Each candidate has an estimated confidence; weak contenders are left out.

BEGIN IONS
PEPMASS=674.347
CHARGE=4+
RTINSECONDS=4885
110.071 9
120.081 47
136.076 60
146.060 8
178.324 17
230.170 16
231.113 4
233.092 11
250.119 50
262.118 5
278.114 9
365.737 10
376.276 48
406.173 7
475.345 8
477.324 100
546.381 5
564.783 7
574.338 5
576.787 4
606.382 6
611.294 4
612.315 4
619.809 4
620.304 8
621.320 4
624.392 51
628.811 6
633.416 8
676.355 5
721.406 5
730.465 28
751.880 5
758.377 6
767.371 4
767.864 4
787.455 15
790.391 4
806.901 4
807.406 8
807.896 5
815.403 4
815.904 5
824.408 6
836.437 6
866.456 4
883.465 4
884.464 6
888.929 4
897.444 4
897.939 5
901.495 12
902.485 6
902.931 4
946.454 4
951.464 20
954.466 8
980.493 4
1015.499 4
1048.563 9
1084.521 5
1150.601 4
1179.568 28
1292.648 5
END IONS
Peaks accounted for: 376.28 -> y1+ +K[TMT6plex]; 477.32 -> y2+ +T; 624.39 -> y3+ +F; 787.46 -> y4+ +Y; 901.50 -> y5+ +N; 1048.56 -> y6+ +F; 278.11 -> b2+ +NY; 406.17 -> b3+ +Q; 1084.52 -> b8+; 767.37 -> b12++; 897.44 -> b14++ +LF; 954.47 -> b15++ +N; 606.38 -> y3-H2O+; 815.40 -> b13-NH3++; 888.93 -> b14-NH3++; 250.12 -> a2+; 262.12 -> internal FN; 110.07 -> immonium H; 120.08 -> immonium F; 136.08 -> immonium Y; 230.17 -> intact tag; 815.90 -> b13-NH3++ 13C; 897.94 -> b14++ 13C
Call: NYQFDFLRPQHSLFNYFTK[TMT6plex] (0.99)
Molecular formula: C126[13C]4H181N30[15N]O32 | Calculated monoisotopic mass: 2693.3593 Da | Matched intensity: 62% | Cleavages seen: 10 of 18 | Neutral mass: 2693.359 Da | Order not shown by the fragments: N1-Y2, F4-R8, P9-S12

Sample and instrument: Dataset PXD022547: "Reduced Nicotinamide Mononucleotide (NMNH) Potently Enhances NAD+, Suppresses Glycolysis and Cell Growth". The sample material stems from Homo sapiens. Sample details: material: cultured cells. Digestion was done with trypsin. Recorded with HCD fragmentation (instrument: Orbitrap Fusion Lumos).